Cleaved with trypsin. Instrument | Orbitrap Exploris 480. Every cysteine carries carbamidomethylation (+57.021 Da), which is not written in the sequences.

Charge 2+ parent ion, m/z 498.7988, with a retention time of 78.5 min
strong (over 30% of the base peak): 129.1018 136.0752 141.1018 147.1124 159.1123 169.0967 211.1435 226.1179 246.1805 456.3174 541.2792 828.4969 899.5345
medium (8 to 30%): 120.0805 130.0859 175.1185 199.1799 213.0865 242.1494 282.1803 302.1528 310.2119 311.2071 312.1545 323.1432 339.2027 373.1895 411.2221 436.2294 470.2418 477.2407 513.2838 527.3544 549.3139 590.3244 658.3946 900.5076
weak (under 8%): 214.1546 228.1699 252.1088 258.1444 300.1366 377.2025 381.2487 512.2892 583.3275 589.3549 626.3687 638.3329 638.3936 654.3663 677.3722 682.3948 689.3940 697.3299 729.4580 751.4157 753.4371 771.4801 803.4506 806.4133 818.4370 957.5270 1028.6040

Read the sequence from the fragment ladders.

From precursor m/z 498.7988 and charge 2+, the neutral mass comes to 995.583 Da.

y-ion ladder, read starting at the C-terminus, from H2O plus a proton (19.018):
y1 147.1124: +128.0946 = K
y2 246.1805: +99.0681 = V
y4 456.3174: +210.1369 = a gap (could be L/I + P, in either order)
y5 527.3544: +71.0370 = A
y6 658.3946: +131.0402 = M
y7 771.4801: +113.0855 = L/I
y8 828.4969: +57.0168 = G
y9 899.5345: +71.0376 = A
Gap between the last y ion and the whole peptide (MH+): 97.06 = P

Reading the b ions from the N-terminus, with a proton (1.007) as the start:
b2 169.0967: +168.0894 = a gap (could be A + P, in either order)
b3 226.1179: +57.0212 = G
b4 339.2027: +113.0848 = L/I
b5 470.2418: +131.0391 = M
b6 541.2792: +71.0374 = A
b7 638.3329: +97.0537 = P
b8 751.4157: +113.0828 = L/I
Gap between the last b ion and the whole peptide (MH+, less water): 227.16 = a gap (could be K + V, in either order)

The match is PAGLMAPLVK (calculated mass 995.584 Da). Caveat: nothing in these steps tells L from I.

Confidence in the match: very high, 99%
Ion assignments: y1-H2O (129.1018) | y1-NH3 (130.0859) | a2 (141.1018) | y1 (147.1124) | b2 (169.0967) | int PL (211.1435) | b3 (226.1179) | y2-H2O (228.1699) | int AGL (242.1494) | y2 (246.1805) | int APL (282.1803) | int MAP (300.1366) | int GLM (302.1528) | int PLV (310.2119) | a4 (311.2071) | b4 (339.2027) | int AGLM (373.1895) | int APLV (381.2487) | y4 (456.3174) | b5 (470.2418) | a6 (513.2838) | y5 (527.3544) | b6 (541.2792) | b7 (638.3329) | y6 (658.3946) | b8 (751.4157) | y7 (771.4801) | y8 (828.4969) | y9 (899.5345)